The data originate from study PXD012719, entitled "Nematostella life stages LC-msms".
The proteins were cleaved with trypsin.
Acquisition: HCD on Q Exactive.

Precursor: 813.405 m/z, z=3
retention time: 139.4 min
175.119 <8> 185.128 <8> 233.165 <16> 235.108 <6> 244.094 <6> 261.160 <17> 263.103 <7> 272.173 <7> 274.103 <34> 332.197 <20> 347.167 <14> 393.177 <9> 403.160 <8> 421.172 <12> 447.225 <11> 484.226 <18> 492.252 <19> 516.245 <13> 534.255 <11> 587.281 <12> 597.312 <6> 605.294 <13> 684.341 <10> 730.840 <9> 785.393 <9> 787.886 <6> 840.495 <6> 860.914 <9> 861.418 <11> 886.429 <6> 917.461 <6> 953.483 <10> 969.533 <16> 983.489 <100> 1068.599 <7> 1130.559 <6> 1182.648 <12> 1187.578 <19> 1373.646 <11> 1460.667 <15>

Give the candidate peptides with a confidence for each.
SADFLAIFLSGEGFPTTSIHGDR
Certainty: 99%

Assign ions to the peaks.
{"y1": 175.119, "LA internal": 185.128, "FL-CO internal": 233.165, "DF-CO internal": 235.108, "GEG internal": 244.094, "FL internal": 261.160, "DF internal": 263.103, "b3": 274.103, "FLA internal": 332.197, "y3": 347.167, "a4": 393.177, "b4-H2O": 403.160, "b4": 421.172, "ADFL internal": 447.225, "y4": 484.226, "y9++": 492.252, "b5-H2O": 516.245, "b5": 534.255, "b6-H2O": 587.281, "y5": 597.312, "b6": 605.294, "y6": 684.341, "y14++": 730.840, "y7": 785.393, "y16++": 860.914, "y16++ iso1": 861.418, "y8": 886.429, "y17++": 917.461, "y9": 983.489, "y10": 1130.559, "y11": 1187.578, "y13": 1373.646, "y14": 1460.667}

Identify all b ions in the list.
b3, b4, b5 and b6.

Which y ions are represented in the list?
y1, y3, y4, y5, y6, y7, y8, y9, y10, y11, y13, y14, y16 and y17.